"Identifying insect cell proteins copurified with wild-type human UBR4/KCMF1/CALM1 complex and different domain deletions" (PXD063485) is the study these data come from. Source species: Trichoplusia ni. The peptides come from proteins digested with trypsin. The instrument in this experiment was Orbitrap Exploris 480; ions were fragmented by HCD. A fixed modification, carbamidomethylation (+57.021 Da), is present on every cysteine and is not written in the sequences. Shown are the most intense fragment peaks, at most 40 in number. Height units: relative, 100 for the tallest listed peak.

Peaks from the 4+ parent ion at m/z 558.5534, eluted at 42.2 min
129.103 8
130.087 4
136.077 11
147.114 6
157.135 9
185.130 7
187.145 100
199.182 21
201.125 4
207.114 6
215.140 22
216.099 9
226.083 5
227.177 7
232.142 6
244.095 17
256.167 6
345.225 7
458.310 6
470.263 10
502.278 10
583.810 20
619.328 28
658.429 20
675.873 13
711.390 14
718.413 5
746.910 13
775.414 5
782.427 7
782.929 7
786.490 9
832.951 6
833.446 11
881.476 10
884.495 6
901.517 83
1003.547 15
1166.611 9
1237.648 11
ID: IINEPTAAAIAYGLDKKEGEK, probability 99%
Mods: none; Explained intensity: 52%; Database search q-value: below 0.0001; Neutral mass: 2230.184 Da; Residues whose order the peaks leave open: N3-E4, G13-L14, K16-E20
Fragment matches: 129.103 = y_1-H2O | 130.087 = y_1-NH3 | 136.077 = imm. Y | 147.114 = y_1 | 157.135 = int AI-CO | 185.130 = int AI | 199.182 = a_2 | 216.099 = int NE-CO | 226.083 = int NE-H2O | 227.177 = b_2 | 244.095 = int NE | 256.167 = int AAI | 470.263 = b_4 | 502.278 = y_9²⁺ | 583.810 = y_10²⁺ | 619.328 = y_11²⁺ | 675.873 = y_12²⁺ | 711.390 = y_13²⁺ | 718.413 = y_6 | 746.910 = y_14²⁺ | 782.427 = y_15²⁺ | 782.929 = y_15²⁺ M+1 | 832.951 = y_16²⁺ | 833.446 = y_7 | 881.476 = b_9 | 1003.547 = y_9 | 1166.611 = y_10 | 1237.648 = y_11